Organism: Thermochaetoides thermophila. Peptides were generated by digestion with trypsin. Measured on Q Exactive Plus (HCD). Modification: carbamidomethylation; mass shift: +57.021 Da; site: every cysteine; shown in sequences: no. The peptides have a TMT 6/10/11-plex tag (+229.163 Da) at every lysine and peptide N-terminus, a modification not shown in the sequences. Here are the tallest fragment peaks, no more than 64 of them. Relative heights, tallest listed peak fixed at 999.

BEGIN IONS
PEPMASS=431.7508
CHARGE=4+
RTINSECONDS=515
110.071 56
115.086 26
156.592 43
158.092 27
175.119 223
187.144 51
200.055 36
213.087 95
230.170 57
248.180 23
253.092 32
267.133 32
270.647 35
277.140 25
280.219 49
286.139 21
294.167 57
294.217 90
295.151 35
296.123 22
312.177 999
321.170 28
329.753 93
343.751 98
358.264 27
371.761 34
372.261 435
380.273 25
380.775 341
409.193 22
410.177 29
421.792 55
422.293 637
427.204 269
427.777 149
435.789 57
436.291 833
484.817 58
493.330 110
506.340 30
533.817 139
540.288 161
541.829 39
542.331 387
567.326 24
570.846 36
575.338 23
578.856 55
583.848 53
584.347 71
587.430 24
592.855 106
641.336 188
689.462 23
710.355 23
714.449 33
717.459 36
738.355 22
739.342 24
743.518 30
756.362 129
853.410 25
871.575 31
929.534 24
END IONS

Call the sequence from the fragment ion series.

With a charge of 4+, the precursor at m/z 431.7508 amounts to 1722.974 Da as a neutral molecule.

Beginning at water plus a proton (19.018), read the y ions from the C-terminus:
y1 175.119: +156.101 = R
y2 312.177: +137.058 = H
y3 427.204: +115.027 = D
y4 540.288: +113.084 = L/I
y5 641.336: +101.048 = T
y6 756.362: +115.026 = maybe D
y7 853.410: +97.048 = P
From the last y ion to the whole peptide (MH+): 870.57 = a gap of unknown composition

b series, N-terminal residue first, counted from a proton (1.007):
b1 587.430: +586.423 = K(+229.16) with the terminal +229.16
b 743.518: +156.088 = a mass that would fit R, or G + V
b 871.575: +128.057 = Q

These singly charged ions give only part of the sequence: K[156.088]QP[115.026]TLDHR. I and L are not distinguished.

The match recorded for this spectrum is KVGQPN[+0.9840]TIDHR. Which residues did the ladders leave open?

VG accounts for the 156.088 gap (calc. 156.090).
N[+0.9840] accounts for the 115.026 gap (calc. 115.027).
Peptide mass: 1722.978 Da (calculated).

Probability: 99%
Ion assignments: 175.119 y1; 312.177 y2; 156.592 y2++; 427.204 y3; 540.288 y4; 270.647 y4++; 641.336 y5; 321.170 y5++; 756.362 y6; 853.410 y7; 587.430 b1; 294.217 b1++; 343.751 b2++; 743.518 b3; 372.261 b3++; 871.575 b4; 436.291 b4++; 484.817 b5++; 542.331 b6++; 592.855 b7++; 158.092 y1-NH3; 294.167 y2-H2O; 295.151 y2-NH3; 409.193 y3-H2O; 410.177 y3-NH3; 738.355 y6-H2O; 739.342 y6-NH3; 427.777 b4-NH3++; 533.817 b6-NH3++; 583.848 b7-H2O++; 584.347 b7-NH3++; 213.087 int PN[+0.9840]; 253.092 int DH; 110.071 immonium H; 230.170 intact tag